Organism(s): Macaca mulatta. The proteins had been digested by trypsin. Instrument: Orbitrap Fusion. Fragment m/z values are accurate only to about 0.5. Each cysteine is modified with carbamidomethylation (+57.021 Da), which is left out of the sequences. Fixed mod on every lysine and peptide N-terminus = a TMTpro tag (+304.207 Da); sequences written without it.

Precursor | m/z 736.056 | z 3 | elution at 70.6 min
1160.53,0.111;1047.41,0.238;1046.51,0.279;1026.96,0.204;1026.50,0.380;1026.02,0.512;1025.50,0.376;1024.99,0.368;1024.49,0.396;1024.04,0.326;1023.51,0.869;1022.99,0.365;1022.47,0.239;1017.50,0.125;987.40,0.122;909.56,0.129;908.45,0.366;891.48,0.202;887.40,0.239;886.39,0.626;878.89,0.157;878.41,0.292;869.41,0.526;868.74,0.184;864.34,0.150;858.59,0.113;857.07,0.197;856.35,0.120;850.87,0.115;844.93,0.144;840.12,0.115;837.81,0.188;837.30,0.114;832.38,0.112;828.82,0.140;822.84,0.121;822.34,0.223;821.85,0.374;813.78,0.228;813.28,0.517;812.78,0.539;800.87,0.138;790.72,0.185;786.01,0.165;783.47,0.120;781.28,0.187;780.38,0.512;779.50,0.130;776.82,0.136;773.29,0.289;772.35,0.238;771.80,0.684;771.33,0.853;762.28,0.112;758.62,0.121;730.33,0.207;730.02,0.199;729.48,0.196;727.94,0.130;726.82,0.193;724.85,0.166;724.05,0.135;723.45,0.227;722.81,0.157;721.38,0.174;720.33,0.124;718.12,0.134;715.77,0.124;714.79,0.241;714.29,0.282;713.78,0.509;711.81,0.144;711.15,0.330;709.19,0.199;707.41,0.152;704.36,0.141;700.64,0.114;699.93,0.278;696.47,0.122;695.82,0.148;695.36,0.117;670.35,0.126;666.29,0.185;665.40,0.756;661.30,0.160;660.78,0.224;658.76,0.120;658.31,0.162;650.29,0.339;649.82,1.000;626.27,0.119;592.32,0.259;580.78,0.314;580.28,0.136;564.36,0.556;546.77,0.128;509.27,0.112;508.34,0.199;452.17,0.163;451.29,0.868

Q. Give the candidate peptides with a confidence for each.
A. ASYFICHDQDTIK [0.99]

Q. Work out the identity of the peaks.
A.
y1	451.29
y2	564.36
y3	665.40
y4	780.38
y5	908.45
y6	1023.51
y7	1160.53
y7²⁺	580.78
y8²⁺	660.78
b3	626.27
b4	773.29
b5	886.39
b6	1046.51
b7²⁺	592.32
b8²⁺	649.82
b9²⁺	713.78
b10²⁺	771.33
b11²⁺	821.85
b12²⁺	878.41
y5-NH3	891.48
y1+i	452.17
y3+i	666.29
y4+i	781.28
b5+i	887.40
y5+i	909.56

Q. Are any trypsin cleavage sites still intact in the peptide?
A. No.

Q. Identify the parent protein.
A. Phosphopentomutase (PGM2, H9EV43), residues 479 to 491 (shared; other genes: 1).